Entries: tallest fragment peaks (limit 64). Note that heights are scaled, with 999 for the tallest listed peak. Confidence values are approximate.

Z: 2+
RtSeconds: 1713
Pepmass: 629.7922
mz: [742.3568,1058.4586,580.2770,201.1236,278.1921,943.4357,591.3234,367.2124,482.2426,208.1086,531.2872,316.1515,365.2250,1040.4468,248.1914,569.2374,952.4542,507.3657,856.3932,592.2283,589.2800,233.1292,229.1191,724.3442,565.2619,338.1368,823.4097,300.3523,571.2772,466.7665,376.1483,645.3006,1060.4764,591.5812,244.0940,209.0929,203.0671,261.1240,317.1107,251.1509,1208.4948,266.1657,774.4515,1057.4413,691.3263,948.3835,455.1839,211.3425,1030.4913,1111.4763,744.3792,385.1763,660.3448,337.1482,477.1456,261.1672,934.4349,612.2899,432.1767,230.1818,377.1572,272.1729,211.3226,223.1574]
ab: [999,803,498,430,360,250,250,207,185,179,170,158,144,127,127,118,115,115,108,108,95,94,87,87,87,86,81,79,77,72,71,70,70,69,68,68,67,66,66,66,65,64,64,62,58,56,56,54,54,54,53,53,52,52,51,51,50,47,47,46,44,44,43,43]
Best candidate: SIDSNPYDTDK(+4)
Estimated confidence: near certain, 99%
Other contenders: none
Calculated monoisotopic mass: 1257.5663 Da
Precursor mass error: +2.8 ppm
Bonds covered: 8 of 10
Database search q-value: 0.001
Source protein: Vesicle-fusing ATPase (NSF, P46459)
Position in protein: 106-116
Order not fixed by the main ion series: S1-I2, D10-K11
Annotation: b2 201.1236, int. DS 203.0671, int. ID 229.1191, int. PY-CO 233.1292, int. PY 261.1240, y2 266.1657, b3 316.1515, int. DSN 317.1107, y3 367.2124, int. PYD 376.1483, b4-H2O 385.1763, y4 482.2426, int. PYDTD 592.2283, y5 645.3006, y6-H2O 724.3442, y6 742.3568, y7 856.3932, y8 943.4357, y9-H2O 1040.4468, y9 1058.4586

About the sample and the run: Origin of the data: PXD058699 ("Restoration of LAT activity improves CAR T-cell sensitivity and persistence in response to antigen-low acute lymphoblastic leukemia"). Organism of origin: Homo sapiens. Sample conditions: strain: Jurkat (CD22BBz CAR clone) co-incubated with NALM6; material: cells; time: 15 min co-incubation; extract: phosphopeptides (TiO2 and Fe-NTA enrichment); fraction: high pH fraction 6. The sample was digested using trypsin. Instrument and fragmentation method: Q Exactive HF-X, HCD.